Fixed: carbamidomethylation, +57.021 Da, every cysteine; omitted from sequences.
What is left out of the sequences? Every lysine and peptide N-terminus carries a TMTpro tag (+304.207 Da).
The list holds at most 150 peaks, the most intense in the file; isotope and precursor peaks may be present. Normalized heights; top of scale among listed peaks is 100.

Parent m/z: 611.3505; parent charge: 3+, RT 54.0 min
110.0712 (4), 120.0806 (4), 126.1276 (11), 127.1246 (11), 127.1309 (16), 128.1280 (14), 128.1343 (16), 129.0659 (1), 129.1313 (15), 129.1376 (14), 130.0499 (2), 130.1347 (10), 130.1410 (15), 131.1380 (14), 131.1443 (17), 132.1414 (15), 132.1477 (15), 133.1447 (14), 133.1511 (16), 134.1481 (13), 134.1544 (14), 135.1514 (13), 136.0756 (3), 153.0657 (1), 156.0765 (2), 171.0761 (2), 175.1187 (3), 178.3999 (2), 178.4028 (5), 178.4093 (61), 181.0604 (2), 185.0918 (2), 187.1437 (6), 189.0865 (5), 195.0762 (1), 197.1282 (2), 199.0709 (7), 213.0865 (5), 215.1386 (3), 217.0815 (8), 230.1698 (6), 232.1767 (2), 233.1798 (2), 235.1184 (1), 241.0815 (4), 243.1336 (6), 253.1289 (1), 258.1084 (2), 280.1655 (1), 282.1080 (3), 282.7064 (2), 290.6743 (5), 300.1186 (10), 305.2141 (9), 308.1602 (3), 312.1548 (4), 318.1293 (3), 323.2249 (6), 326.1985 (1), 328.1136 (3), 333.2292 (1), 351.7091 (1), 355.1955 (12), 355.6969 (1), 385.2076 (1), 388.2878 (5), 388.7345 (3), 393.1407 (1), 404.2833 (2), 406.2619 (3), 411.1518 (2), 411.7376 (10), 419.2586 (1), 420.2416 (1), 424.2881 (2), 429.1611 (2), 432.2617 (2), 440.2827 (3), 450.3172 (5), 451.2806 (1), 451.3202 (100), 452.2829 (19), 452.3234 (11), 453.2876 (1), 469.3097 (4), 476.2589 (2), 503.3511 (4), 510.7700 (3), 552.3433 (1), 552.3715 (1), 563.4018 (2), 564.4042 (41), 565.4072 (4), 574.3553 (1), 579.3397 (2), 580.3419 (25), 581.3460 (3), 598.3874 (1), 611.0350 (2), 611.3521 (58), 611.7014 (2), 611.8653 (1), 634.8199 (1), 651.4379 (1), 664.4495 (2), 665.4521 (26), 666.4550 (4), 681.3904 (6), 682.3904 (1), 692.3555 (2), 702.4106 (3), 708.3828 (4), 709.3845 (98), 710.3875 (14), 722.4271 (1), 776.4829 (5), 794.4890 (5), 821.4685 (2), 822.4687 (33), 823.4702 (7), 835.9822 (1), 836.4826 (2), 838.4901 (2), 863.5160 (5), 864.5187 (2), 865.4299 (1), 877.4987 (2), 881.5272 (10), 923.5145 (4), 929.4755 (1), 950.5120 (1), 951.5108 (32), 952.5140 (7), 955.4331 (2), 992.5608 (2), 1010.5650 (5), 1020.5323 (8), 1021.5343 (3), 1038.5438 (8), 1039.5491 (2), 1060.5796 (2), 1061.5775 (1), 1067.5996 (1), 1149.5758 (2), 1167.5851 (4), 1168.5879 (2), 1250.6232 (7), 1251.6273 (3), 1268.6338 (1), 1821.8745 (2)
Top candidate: FQELESETLK (0.99)
Monoisotopic mass: 1831.0224 Da; Bond coverage: 9 of 9; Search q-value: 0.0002; Source protein: Prostatic acid phosphatase (ACP3, P15309); Species: Homo sapiens
Assigned peaks: 451.3202 is y1, 709.3845 is b3, 611.3521 is precursor(3+), 564.4042 is y2, 822.4687 is b4, 951.5108 is b5, 665.4521 is y3, 580.3419 is b2, 452.2829 is b1, 131.1443 is reporter, 127.1309 is reporter, 133.1511 is reporter, 128.1343 is reporter, 130.1410 is reporter, 132.1477 is reporter, 132.1414 is reporter, 129.1313 is reporter, 710.3875 is b3+i, 129.1376 is reporter, 128.1280 is reporter, 133.1447 is reporter, 131.1380 is reporter, 134.1544 is reporter, 134.1481 is reporter, 135.1514 is reporter, 126.1276 is reporter, 452.3234 is y1+i, 127.1246 is reporter, 300.1186 is internal SET-H2O, 130.1347 is reporter, 881.5272 is y5, 305.2141 is cleaved tag, 217.0815 is internal ES, 1038.5438 is b6, 1020.5323 is b6-H2O, 1250.6232 is b8-H2O, 952.5140 is b5+i, 199.0709 is internal ES-H2O, 823.4702 is b4+i, 187.1437 is internal TL-CO, 681.3904 is a3, 243.1336 is internal EL, 863.5160 is y5-H2O, 776.4829 is y4-H2O, 794.4890 is y4, 1010.5650 is y6, 189.0865 is internal ES-CO, 565.4072 is y2+i, 666.4550 is y3+i, 120.0806 is immonium F, 1167.5851 is b7, 923.5145 is a5, 1251.6273 is b8-H2O+i, 318.1293 is internal SET, 215.1386 is internal TL, 1021.5343 is b6-H2O+i, 581.3460 is b2+i, 992.5608 is y6-H2O, 424.2881 is a1, 692.3555 is b3-NH3, 1039.5491 is b6+i, 197.1282 is internal TL-H2O, 432.2617 is y5-H2O(2+), 282.7064 is y2(2+), 258.1084 is internal QE, 1168.5879 is b7+i, 1149.5758 is b7-H2O, 864.5187 is y5-H2O+i, 682.3904 is a3+i, 1268.6338 is b8, 453.2876 is b1+i, 552.3433 is a2, 333.2292 is y3(2+)

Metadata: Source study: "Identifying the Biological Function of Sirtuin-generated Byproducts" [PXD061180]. Organism of origin: Homo sapiens. Sample conditions: strain: HCT116; material: cell lysate; extract: soluble fraction after 48-58 °C heat gradient; multiplexed treatments: water control, O-acetyl-ADP-ribose, ADP-ribose, nicotinamide, NAD, AMP (1 mM each). Digestion: trypsin. Run on Orbitrap Fusion Lumos, fragmented with HCD.